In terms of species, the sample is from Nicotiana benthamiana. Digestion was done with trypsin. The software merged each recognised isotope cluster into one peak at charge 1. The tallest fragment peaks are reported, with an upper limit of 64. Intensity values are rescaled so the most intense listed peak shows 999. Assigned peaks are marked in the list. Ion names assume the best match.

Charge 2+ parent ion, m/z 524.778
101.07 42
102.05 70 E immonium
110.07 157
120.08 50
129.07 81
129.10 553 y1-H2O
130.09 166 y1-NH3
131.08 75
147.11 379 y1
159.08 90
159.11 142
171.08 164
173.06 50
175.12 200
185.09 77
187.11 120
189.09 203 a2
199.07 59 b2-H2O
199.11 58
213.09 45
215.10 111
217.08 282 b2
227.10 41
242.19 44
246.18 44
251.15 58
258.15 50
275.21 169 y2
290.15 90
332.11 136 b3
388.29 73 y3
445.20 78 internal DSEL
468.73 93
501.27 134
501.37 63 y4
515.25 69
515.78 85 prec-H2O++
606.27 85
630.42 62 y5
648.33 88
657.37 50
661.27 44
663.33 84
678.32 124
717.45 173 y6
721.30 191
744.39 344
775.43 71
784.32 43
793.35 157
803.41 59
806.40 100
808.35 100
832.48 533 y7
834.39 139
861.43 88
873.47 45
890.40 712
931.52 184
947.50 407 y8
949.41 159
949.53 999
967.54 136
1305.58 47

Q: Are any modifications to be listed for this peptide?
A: Modifications to report: none.

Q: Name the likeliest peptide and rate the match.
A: TDDSELIKK
Reliability: very strong, 99%
Alternatives: none

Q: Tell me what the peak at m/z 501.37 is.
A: For m/z 501.37, the assignment is y4: the last 4 residues (LIKK), charge 1+.

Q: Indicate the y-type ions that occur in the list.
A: y1, y2, y3, y4, y5, y6, y7 and y8.